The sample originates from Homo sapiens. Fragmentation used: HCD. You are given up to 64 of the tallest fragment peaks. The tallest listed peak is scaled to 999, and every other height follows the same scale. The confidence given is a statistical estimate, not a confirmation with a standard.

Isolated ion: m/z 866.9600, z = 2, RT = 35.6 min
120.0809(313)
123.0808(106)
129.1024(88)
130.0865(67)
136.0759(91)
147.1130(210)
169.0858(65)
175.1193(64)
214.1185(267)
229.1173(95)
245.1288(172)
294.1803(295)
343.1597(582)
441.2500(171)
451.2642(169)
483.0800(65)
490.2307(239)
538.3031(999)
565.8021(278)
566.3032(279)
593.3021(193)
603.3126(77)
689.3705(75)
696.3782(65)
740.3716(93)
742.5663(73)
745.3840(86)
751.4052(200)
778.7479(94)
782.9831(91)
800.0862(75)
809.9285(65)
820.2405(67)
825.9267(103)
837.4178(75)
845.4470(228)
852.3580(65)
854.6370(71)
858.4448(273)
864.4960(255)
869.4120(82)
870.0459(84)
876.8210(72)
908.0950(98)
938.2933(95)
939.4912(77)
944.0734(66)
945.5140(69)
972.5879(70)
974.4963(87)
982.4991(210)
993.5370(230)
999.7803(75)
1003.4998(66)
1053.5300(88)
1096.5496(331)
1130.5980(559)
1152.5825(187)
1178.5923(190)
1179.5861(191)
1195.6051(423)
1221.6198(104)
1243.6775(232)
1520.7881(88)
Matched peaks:
147.1130 y1 +K
294.1803 y2 +F
441.2500 y3 +F
538.3031 y4 +P
751.4052 y6 +NV
864.4960 y7 +L
993.5370 y8 +E
1130.5980 y9 +H
565.8021 y9++
1243.6775 y10 +L
809.9285 y13++ +VEF
214.1185 b2 +(+43.01)-AV
343.1597 b3 +E
490.2307 b4 +F
603.3126 b5 +L
740.3716 b6 +H
869.4120 b7 +E
982.4991 b8 +L
1096.5496 b9 +N
1195.6051 b10 +V
129.1024 y1-H2O
130.0865 y1-NH3
1178.5923 b10-NH3
858.4448 prec-NH3++
229.1173 int(VE)
245.1288 int(PF)
120.0809 F immonium
566.3032 y9++ iso1
1179.5861 b10-NH3 iso1
Candidates, best first:
- (+43.01)-AVEFLHELNVPFFK	99%
Modified residues: carbamylation on the N-terminus | Formula: C84H121N19O21 | Theoretical neutral mass: 1731.8984 Da | Share of listed intensity explained: 70% | Neutral mass: 1731.905 Da | Stretches of unproven order: none